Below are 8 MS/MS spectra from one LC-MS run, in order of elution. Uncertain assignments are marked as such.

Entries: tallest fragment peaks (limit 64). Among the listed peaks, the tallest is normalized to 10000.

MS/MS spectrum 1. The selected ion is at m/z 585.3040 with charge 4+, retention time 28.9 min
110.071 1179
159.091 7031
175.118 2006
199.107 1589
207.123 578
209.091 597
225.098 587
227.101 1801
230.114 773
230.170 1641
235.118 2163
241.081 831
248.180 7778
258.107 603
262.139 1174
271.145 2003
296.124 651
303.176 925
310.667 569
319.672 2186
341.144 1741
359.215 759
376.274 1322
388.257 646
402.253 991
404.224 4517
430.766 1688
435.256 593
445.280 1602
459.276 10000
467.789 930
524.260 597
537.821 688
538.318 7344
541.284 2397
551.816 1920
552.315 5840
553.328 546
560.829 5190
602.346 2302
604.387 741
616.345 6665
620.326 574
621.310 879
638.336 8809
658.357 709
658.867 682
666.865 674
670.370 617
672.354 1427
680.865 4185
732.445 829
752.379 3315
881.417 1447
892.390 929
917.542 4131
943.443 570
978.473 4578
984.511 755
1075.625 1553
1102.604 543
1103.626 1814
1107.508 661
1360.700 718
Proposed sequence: no peptide assigned
Observed mass: 2337.187 Da

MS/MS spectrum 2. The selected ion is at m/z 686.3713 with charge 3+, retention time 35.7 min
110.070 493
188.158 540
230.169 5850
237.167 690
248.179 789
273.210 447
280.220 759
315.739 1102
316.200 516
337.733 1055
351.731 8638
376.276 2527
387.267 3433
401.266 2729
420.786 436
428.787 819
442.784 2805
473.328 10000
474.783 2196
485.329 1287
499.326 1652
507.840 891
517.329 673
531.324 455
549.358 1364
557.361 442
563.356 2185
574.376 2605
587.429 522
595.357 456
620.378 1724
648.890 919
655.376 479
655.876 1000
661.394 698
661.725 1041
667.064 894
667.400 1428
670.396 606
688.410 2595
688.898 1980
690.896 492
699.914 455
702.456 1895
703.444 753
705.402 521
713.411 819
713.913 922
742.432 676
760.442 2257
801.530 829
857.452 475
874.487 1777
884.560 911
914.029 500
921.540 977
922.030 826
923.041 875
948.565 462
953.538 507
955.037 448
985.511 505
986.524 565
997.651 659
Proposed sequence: unassigned
Observed mass: 2056.092 Da

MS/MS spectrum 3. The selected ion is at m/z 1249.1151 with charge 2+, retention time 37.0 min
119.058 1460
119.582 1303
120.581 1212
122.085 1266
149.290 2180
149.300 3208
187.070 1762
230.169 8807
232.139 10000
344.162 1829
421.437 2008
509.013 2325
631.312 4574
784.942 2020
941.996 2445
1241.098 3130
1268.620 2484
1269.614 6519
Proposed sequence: no confident match
Observed mass: 2496.216 Da

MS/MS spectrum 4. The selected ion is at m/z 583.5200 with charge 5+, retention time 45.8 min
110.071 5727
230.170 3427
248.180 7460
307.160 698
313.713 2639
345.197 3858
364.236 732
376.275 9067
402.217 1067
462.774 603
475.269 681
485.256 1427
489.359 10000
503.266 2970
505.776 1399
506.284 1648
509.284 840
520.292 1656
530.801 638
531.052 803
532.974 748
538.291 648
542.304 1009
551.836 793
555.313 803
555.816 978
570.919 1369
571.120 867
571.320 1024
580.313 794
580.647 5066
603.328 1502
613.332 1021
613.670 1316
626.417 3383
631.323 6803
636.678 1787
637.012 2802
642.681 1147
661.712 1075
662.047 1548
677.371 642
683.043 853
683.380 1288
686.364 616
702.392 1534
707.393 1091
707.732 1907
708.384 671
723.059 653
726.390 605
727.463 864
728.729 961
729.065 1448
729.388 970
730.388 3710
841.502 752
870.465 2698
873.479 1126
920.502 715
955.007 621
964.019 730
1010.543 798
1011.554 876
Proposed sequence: unassigned
Observed mass: 2912.564 Da

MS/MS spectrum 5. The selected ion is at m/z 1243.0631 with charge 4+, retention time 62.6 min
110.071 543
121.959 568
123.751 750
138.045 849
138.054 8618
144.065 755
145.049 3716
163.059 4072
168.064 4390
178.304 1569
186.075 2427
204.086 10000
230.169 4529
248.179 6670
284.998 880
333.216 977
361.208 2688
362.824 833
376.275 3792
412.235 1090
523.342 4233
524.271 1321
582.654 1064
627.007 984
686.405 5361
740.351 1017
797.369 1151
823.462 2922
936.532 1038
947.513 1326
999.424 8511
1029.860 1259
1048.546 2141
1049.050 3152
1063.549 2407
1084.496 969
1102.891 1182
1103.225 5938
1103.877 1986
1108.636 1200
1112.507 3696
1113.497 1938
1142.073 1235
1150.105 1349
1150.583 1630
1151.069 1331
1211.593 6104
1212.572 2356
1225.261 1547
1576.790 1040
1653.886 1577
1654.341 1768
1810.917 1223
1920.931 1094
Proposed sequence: unidentified
Observed mass: 4968.223 Da

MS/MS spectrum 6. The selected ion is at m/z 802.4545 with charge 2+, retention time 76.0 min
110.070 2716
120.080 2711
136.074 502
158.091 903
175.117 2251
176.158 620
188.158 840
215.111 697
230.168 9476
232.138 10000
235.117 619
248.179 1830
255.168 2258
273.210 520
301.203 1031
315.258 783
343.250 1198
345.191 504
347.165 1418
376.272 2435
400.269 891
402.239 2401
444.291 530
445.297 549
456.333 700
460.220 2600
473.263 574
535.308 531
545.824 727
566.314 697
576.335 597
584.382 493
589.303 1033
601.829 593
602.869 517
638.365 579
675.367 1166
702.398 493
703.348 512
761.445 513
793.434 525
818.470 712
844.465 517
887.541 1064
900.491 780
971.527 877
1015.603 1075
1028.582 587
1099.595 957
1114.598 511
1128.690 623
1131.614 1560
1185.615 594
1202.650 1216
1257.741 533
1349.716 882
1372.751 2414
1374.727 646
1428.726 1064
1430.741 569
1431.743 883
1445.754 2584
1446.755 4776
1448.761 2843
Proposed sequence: unassigned
Observed mass: 1602.894 Da

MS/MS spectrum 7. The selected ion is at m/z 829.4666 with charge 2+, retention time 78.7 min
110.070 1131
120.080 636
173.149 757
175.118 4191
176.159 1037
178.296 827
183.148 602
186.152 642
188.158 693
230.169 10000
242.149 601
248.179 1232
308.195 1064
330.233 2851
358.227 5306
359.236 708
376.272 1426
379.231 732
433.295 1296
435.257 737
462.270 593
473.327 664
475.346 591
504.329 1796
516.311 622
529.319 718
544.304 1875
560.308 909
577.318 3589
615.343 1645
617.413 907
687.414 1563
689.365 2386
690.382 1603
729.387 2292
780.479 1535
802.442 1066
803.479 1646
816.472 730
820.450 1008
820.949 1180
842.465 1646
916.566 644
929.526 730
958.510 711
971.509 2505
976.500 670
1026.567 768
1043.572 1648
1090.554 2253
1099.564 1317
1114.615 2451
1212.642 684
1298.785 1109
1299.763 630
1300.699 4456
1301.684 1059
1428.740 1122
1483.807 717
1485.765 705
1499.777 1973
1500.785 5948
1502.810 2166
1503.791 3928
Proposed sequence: no reliable match
Observed mass: 1656.919 Da

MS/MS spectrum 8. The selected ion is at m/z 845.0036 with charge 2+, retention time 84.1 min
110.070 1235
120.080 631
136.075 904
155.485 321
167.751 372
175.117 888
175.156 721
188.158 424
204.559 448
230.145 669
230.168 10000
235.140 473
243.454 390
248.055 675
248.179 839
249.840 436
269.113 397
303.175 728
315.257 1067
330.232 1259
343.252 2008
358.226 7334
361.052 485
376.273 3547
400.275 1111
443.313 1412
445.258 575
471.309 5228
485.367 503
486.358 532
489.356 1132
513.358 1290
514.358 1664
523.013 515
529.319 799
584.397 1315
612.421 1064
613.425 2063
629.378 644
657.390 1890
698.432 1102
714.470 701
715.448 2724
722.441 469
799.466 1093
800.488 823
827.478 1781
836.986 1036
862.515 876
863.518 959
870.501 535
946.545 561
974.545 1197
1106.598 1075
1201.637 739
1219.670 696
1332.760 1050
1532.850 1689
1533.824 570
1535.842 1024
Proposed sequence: unidentified
Observed mass: 1687.993 Da

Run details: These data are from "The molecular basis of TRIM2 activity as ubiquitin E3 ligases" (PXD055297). The study's record names Homo sapiens and Mus musculus. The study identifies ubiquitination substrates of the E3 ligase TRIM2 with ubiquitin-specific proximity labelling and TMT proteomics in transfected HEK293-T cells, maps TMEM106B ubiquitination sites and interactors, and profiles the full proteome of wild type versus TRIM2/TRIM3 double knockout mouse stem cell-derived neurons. Sample details: method: TMT isobaric labelling, high pH reversed-phase fractionation, nanoLC-MS/MS DDA; fraction: fraction 3. The protein sample was treated with trypsin for digestion. Fragmentation was carried out by HCD.